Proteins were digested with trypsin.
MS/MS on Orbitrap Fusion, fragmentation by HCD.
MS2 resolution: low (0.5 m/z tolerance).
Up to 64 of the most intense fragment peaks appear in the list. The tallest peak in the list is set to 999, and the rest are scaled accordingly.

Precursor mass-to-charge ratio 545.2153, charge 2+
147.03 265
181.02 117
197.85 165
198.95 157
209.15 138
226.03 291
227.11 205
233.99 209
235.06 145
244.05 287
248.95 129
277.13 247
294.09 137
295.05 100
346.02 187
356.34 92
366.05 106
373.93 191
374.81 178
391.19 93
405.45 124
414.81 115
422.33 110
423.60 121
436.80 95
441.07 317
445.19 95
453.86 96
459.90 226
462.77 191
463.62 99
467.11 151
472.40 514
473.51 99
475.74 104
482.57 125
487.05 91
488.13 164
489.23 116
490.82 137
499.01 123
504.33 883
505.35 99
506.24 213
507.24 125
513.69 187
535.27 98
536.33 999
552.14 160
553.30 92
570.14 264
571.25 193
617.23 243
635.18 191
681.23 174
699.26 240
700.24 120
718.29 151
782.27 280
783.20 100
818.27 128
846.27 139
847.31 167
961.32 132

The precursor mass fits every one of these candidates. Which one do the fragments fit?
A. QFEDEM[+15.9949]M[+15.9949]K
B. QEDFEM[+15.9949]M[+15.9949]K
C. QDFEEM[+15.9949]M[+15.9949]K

It's C: QDFEEM[+15.9949]M[+15.9949]K.

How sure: very strong, 99%
Identified fragments: 147.03 y1, 226.03 b2-H2O, 244.05 b2, 294.09 y2, 391.19 b3, 423.60 y6++, 441.07 y3, 472.40 y7-H2O++, 536.33 prec-H2O++, 552.14 y4-H2O, 570.14 y4, 681.23 y5-H2O, 699.26 y5, 700.24 y5 iso1, 846.27 y6, 961.32 y7